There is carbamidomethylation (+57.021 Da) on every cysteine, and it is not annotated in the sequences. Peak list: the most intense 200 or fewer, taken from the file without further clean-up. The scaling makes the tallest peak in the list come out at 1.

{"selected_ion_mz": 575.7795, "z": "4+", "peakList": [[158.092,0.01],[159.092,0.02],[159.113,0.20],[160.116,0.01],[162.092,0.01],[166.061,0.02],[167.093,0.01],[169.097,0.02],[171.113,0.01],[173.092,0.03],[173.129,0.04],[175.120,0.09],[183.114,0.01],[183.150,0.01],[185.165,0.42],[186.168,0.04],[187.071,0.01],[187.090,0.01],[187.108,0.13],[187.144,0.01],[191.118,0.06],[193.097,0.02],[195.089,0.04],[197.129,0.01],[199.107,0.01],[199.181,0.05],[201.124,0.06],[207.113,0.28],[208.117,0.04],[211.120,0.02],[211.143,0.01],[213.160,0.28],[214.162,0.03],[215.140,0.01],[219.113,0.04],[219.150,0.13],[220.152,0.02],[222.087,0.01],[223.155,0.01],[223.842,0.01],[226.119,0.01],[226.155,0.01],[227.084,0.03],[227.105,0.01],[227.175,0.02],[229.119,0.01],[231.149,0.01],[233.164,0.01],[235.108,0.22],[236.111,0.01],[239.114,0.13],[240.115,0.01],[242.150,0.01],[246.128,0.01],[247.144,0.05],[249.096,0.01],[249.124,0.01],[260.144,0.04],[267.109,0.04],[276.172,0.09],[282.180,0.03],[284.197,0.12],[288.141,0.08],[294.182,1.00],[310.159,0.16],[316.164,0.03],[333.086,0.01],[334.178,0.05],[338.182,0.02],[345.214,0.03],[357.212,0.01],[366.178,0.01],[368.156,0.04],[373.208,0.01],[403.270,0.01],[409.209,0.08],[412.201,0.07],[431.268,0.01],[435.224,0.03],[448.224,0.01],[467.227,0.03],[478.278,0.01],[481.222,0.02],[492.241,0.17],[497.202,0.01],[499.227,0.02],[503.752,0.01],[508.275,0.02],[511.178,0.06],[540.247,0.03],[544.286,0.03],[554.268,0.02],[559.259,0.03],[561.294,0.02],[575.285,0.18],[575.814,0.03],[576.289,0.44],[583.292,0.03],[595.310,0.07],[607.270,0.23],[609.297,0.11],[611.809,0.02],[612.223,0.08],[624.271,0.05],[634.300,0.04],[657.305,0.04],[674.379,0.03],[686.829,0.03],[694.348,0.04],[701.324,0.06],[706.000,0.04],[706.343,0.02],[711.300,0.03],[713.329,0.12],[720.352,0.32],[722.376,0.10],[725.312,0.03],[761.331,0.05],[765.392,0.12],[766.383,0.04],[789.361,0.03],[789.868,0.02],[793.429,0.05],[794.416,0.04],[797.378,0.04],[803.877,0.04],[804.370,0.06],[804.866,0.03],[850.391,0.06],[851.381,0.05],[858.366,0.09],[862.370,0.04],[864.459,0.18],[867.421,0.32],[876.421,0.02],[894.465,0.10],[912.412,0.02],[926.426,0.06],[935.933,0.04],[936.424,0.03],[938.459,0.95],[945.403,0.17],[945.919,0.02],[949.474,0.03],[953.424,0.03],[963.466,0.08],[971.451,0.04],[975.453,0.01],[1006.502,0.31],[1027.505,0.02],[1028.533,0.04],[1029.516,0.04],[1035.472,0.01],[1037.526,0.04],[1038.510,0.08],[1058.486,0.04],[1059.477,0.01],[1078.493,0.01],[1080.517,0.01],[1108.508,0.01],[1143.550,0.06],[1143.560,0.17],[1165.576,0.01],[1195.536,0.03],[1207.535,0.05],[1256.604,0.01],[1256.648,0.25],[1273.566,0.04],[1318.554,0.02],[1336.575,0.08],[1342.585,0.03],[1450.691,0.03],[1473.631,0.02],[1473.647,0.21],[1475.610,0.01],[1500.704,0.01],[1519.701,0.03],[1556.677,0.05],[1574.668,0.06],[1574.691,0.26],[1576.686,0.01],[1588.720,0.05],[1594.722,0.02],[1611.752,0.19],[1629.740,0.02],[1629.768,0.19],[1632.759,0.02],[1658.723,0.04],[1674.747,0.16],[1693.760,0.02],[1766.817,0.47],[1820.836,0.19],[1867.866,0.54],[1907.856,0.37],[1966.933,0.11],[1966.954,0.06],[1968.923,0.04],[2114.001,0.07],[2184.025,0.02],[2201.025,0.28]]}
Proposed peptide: VSFVTHEEDLHGK(+226.08)SVDFK [90%]
PTMs: biotinylation on K13
Elemental formula: C103H154N26O32S
Precursor error: -2.4 ppm
Matched intensity: 30%
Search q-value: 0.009
From protein: phenylalanine--tRNA ligase (SMACR_05125, A0A8S8ZUV8)
Organism: Sordaria macrospora
Residues whose order the peaks leave open: E8-D9, F17-K18
Peak assignments:
y2	294.182
y3	409.209
y4	508.275
y5	595.310
y6	949.474
y7	1006.502
y7^2	503.752
y8	1143.560
y9	1256.648
y11	1500.704
y12	1629.768
y13	1766.817
y14	1867.866
y15	1966.933
y16	2114.001
y17	2201.025
b2	187.108
b3	334.178
y2-18	276.172
y4-17^2	246.128
y12-18	1611.752
y15-17^2	975.453
y17-17	2184.025
b2-18	169.097
b3-18	316.164
a2	159.113
int(VTH)	338.182
int(DLH)	366.178
int(THE)	368.156
int(SFVT)	435.224
int(VTHE)	467.227
int(THEE)	497.202
int(HEED)	511.178
a2 13C	160.116

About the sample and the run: Species of origin: Sordaria macrospora. Sample details: material: mycelium; medium: Sordaria Westergaard's medium with 50 nM biotin and 40 mg/L arginine; time: 4 days growth; treatment: biotin boost 10 µM, 30 min; extract: biotin affinity purification (Strep-Tactin). Enzyme: trypsin. The spectra were recorded on Q Exactive HF. Fragment m/z values are singly charged equivalents where a charge could be assigned, and as recorded otherwise.